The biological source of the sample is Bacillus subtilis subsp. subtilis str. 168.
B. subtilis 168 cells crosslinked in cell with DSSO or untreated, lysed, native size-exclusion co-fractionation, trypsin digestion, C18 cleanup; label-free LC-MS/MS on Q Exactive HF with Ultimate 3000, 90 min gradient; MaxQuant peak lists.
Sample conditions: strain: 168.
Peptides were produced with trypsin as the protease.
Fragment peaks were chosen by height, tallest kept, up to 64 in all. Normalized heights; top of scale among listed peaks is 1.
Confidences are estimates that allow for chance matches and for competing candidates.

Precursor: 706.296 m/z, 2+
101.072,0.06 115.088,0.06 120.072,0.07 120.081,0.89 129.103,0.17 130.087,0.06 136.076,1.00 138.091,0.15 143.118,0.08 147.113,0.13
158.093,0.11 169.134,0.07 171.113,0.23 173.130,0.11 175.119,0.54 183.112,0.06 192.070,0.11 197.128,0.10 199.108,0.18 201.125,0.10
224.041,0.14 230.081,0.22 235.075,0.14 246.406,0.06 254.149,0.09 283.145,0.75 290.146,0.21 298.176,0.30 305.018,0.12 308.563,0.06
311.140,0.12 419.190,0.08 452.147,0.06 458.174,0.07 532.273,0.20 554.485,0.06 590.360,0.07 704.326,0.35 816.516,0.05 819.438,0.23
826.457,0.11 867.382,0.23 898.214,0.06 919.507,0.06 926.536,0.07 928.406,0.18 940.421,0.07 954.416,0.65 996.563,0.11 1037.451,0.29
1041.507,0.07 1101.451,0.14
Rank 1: FYM[Oxidation]SYGDIEDR 99%
Formula: C62H86N14O22S
Calculated mass: 1410.5762 Da
Protein's organism: Bacillus subtilis
Residues whose order the peaks leave open: F1-Y2, G6-D7
Peaks accounted for: immonium F = 120.08, immonium Y = 136.08, y1-NH3 = 158.09, y1 = 175.12, int M[Oxidation]S = 235.08, a2 = 283.15, y2 = 290.15, b2 = 311.14, y3 = 419.19, b3 = 458.17, y4 = 532.27, y6 = 704.33, y7 = 867.38, y8 = 954.42, y9-CH4SO = 1037.45, y9 = 1101.45